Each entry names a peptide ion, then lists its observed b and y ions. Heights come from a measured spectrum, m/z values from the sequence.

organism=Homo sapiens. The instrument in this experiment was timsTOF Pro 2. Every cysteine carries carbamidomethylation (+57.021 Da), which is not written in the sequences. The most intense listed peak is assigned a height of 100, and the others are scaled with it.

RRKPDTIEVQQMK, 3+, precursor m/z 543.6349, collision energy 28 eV
327.20 Th, 65 b5^2
548.32 Th, 100 b9^2
612.35 Th, 15 b10^2
653.38 Th, 35 b5
658.85 Th, 64 y11^2
676.38 Th, 7 b11^2
736.90 Th, 78 y12^2
741.90 Th, 72 b12^2
875.47 Th, 47 y7
976.51 Th, 42 y8

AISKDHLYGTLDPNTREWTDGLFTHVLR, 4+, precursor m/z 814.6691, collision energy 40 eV
387.27 Th, 29 y3
443.27 Th, 35 y7^2
464.75 Th, 35 b8^2
471.78 Th, 41 y8^2
524.33 Th, 26 y4
543.78 Th, 100 b10^2
625.38 Th, 33 y5
652.34 Th, 25 b6
657.84 Th, 56 b12^2
765.43 Th, 31 b7
772.45 Th, 40 y6
813.91 Th, 38 b15^2
815.43 Th, 47 y13^2
885.53 Th, 23 y7
942.55 Th, 33 y8
971.50 Th, 41 y16^2
985.51 Th, 20 b9
1029.01 Th, 40 y17^2
1049.52 Th, 33 b18^2
1085.56 Th, 36 y18^2
1086.56 Th, 35 b10
1158.63 Th, 18 y10
1164.59 Th, 44 y20^2
1186.07 Th, 45 b21^2
1199.64 Th, 23 b11
1242.61 Th, 10 b22^2
1246.12 Th, 72 y21^2
1314.67 Th, 21 b12

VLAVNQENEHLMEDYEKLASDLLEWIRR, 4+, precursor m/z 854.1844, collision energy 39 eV
213.16 Th, 75 b2
284.20 Th, 8 b3
493.30 Th, 79 y7^2
567.78 Th, 100 b10^2
754.41 Th, 19 b7
814.96 Th, 76 y13^2
1018.53 Th, 41 y16^2
1209.12 Th, 64 y19^2
1273.64 Th, 8 y20^2
1395.18 Th, 66 y22^2

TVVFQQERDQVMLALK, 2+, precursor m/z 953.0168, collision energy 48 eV
331.23 Th, 82 y3
575.36 Th, 89 y5
674.43 Th, 100 y6
1103.55 Th, 11 b9
1231.61 Th, 72 b10
1330.68 Th, 59 b11
1330.71 Th, 28 y11
1461.72 Th, 28 b12
1645.84 Th, 61 b14

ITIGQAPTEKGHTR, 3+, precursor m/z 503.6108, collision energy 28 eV
463.25 Th, 76 y8^2
470.25 Th, 57 y4
498.76 Th, 47 y9^2
562.79 Th, 61 y10^2
591.30 Th, 60 y11^2
598.34 Th, 53 y5
647.85 Th, 55 y12^2
698.37 Th, 95 y13^2
727.38 Th, 37 y6
828.43 Th, 40 y7
925.48 Th, 100 y8
996.52 Th, 27 y9
1181.60 Th, 34 y11

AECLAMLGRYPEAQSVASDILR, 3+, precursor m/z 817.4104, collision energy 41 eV
361.12 Th, 72 b3
401.29 Th, 55 y3
474.20 Th, 42 b4
501.75 Th, 68 b9^2
516.31 Th, 40 y4
545.24 Th, 72 b5
583.28 Th, 53 b10^2
603.35 Th, 7 y5
631.80 Th, 50 b11^2
643.34 Th, 73 y12^2
674.38 Th, 65 y6
676.28 Th, 44 b6
696.33 Th, 49 b12^2
724.87 Th, 59 y13^2
773.45 Th, 27 y7
789.36 Th, 20 b7
802.92 Th, 56 y14^2
831.43 Th, 100 y15^2
846.38 Th, 35 b8
860.48 Th, 41 y8
887.98 Th, 81 y16^2
924.44 Th, 53 b17^2
953.50 Th, 82 y17^2
988.54 Th, 38 y9
989.01 Th, 85 y18^2
1002.49 Th, 52 b9
1045.56 Th, 13 y19^2
1059.58 Th, 24 y10
1125.57 Th, 33 y20^2
1165.55 Th, 32 b10
1190.09 Th, 38 y21^2
1262.60 Th, 36 b11
1285.67 Th, 32 y12
1391.64 Th, 30 b12
1462.68 Th, 43 b13

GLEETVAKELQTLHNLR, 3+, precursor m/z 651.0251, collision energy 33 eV
429.20 Th, 46 b4
530.25 Th, 82 b5
539.30 Th, 78 y4
599.82 Th, 56 b11^2
626.36 Th, 50 y10^2
652.39 Th, 27 y5
661.88 Th, 53 y11^2
711.41 Th, 37 y12^2
753.44 Th, 50 y6
761.94 Th, 29 y13^2
775.41 Th, 41 b14^2
826.46 Th, 60 y14^2
881.50 Th, 32 y7
890.98 Th, 34 y15^2
957.49 Th, 100 b9
994.58 Th, 13 y8
1070.57 Th, 32 b10
1123.62 Th, 55 y9
1322.75 Th, 31 y11

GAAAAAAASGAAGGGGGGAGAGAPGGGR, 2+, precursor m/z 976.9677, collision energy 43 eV
413.21 Th, 19 b6
443.24 Th, 100 y5
484.25 Th, 29 b7
555.29 Th, 46 b8
571.29 Th, 42 y7
642.32 Th, 64 b9
642.33 Th, 42 y8
699.34 Th, 53 b10
699.35 Th, 56 y9
770.38 Th, 29 b11
770.39 Th, 39 y10
841.42 Th, 37 b12
884.43 Th, 25 y12
898.44 Th, 45 b13
941.45 Th, 39 y13
955.46 Th, 24 b14
998.48 Th, 32 y14
1055.50 Th, 13 y15
1112.52 Th, 60 y16
1126.52 Th, 26 b17
1183.55 Th, 36 b18
1183.56 Th, 6 y17
1254.58 Th, 7 b19
1311.60 Th, 40 b20
1311.61 Th, 58 y19
1382.64 Th, 15 b21
1398.65 Th, 35 y20
1439.66 Th, 46 b22
1469.68 Th, 14 y21
1510.70 Th, 62 b23
1540.72 Th, 38 y22
1607.75 Th, 7 b24

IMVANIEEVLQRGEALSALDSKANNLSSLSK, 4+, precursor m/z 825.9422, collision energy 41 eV
344.20 Th, 79 b3
415.24 Th, 31 b4
529.28 Th, 100 b5
531.30 Th, 61 y10^2
634.38 Th, 73 y6
642.36 Th, 69 b6
827.44 Th, 60 b15^2
900.45 Th, 44 b8
933.50 Th, 49 y9
999.52 Th, 33 b9
1019.55 Th, 65 b19^2
1148.63 Th, 20 y11
1201.16 Th, 64 y23^2
1263.65 Th, 33 y12